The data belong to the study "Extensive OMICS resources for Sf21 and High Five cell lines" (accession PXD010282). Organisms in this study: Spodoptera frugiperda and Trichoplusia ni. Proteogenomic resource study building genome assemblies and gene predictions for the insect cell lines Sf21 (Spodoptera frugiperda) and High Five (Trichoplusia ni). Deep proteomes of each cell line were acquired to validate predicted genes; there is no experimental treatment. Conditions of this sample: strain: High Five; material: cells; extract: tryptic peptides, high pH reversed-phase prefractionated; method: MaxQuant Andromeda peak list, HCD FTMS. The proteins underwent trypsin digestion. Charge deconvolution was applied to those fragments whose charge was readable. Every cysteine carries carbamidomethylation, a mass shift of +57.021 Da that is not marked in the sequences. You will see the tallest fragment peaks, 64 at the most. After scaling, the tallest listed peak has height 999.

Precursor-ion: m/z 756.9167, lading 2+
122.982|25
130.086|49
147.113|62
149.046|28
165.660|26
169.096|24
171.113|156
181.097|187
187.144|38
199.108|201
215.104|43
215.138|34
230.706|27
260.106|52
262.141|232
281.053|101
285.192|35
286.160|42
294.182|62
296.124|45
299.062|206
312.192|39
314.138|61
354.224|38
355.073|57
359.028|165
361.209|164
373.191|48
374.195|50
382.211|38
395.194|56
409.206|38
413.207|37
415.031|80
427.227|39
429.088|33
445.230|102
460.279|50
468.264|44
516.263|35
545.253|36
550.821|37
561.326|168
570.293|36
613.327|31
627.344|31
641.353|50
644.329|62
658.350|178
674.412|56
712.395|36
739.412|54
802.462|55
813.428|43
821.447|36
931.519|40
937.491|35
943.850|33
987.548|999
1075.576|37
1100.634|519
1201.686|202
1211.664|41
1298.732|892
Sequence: VDPTLGQQITVVDK
Probability correct: 0.99
Other candidates: none in contention
Mods: none | Molecular formula: C66H113N17O23 | Monoisotopic mass: 1511.8195 Da | Mass error: -0.4 ppm | Explained intensity: 69% | Bond coverage: 11 of 13 | Precursor neutral mass: 1511.819 Da | Residues the ladder does not order: V1-D2, G6-Q7
Fragment ions:
130.086 y1-NH3
147.113 y1
171.113 internal LG
181.097 internal PT-H2O
187.144 internal TL-CO
199.108 internal PT
215.104 b2
215.138 internal TL
262.141 y2
294.182 internal PTL-H2O
296.124 internal DPT-H2O
312.192 internal PTL
314.138 internal DPT
361.209 y3
395.194 b4-H2O
413.207 b4
460.279 y4
550.821 y10++
561.326 y5
641.353 y12-NH3++
674.412 y6
802.462 y7
987.548 y9
1100.634 y10
1201.686 y11
1298.732 y12